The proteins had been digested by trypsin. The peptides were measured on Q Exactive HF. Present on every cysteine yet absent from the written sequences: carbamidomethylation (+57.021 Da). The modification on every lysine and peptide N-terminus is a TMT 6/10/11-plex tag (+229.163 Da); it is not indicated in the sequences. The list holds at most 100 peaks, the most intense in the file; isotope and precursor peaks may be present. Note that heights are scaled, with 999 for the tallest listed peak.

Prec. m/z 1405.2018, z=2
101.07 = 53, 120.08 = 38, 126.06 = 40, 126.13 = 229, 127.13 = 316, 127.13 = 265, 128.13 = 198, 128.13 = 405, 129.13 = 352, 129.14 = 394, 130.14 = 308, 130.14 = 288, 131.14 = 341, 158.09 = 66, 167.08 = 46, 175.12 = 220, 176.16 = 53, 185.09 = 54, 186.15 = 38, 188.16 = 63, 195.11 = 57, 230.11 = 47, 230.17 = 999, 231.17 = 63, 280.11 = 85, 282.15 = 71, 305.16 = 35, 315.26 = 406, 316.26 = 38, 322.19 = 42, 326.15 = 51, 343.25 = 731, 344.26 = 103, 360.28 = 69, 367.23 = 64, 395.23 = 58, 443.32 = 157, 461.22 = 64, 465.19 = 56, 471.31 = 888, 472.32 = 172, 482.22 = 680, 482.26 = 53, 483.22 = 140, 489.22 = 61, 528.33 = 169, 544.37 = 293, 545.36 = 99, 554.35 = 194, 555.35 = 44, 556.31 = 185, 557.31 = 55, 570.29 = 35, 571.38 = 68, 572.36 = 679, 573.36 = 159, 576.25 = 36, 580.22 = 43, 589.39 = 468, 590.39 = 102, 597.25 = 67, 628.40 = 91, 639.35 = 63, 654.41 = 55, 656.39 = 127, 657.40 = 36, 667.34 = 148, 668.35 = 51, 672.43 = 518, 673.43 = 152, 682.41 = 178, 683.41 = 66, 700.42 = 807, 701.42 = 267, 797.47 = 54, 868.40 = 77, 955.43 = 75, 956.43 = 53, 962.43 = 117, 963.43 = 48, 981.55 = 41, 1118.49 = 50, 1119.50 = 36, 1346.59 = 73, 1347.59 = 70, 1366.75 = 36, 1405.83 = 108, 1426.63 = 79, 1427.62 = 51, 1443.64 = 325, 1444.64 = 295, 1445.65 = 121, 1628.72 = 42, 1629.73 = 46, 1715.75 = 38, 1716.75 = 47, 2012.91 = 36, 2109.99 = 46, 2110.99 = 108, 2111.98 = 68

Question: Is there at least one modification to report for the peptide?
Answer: Nope.

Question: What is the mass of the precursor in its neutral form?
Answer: Neutral mass: 2808.389 Da; formula: (m/z − 1.00728) × 2.

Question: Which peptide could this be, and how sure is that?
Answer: LQTQPPSLSGQPPMYSGTLDCFR
Estimated confidence: confident

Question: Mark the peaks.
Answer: y1 +R = 175.12, y2 +F = 322.19, y3 +C = 482.22, y4 +D = 597.25, y7 +GTL = 868.40, y8 +S = 955.43, y9 +Y = 1118.49, y11 +PM = 1346.59, y12 +P = 1443.64, y14 +GQ = 1628.72, y15 +S = 1715.75, y18 +PSL = 2012.91, y19 +P = 2109.99, b1 +L = 343.25, b2 +Q = 471.31, b3 +T = 572.36, b4 +Q = 700.42, b5 +P = 797.47, b7 +PS = 981.55, b11 = 1366.75, y1-NH3 = 158.09, y2-NH3 = 305.16, y3-NH3 = 465.19, y4-NH3 = 580.22, y12-NH3 = 1426.63, b3-H2O = 554.35, b4-H2O = 682.41, a1 = 315.26, a2 = 443.32, a3 = 544.37, a4 = 672.43, int. PS-H2O = 167.08, int. PS = 185.09, int. PP = 195.11, int. QT = 230.11, int. PPS = 282.15, int. PPM = 326.15, int. PPSL = 395.23, int. PPSLS = 482.26, int. PPMY = 489.22, int. PSLSGQ = 570.29, int. PPMYS = 576.25, immonium Q = 101.07, immonium F = 120.08, intact tag = 230.17, reporter ion = 126.13, reporter ion = 127.13, reporter ion = 127.13, reporter ion = 128.13, reporter ion = 128.13, reporter ion = 129.13, reporter ion = 129.14, reporter ion = 130.14, reporter ion = 130.14, reporter ion = 131.14, intact tag isotope = 231.17, a1 isotope = 316.26, b1 isotope = 344.26, b2 isotope = 472.32, y3 isotope = 483.22, a3 isotope = 545.36, b3-H2O isotope = 555.35, b3 isotope = 573.36, a4 isotope = 673.43, b4-H2O isotope = 683.41, b4 isotope = 701.42, y8 isotope = 956.43, y9 isotope = 1119.50, y11 isotope = 1347.59, y12-NH3 isotope = 1427.62, y12 isotope = 1444.64, y12 2nd isotope = 1445.65, y14 isotope = 1629.73, y15 isotope = 1716.75, y19 isotope = 2110.99, y19 2nd isotope = 2111.98

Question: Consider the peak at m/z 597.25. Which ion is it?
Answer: The identity of the m/z 597.25 peak is y4: the last 4 residues (DCFR), charge 1+.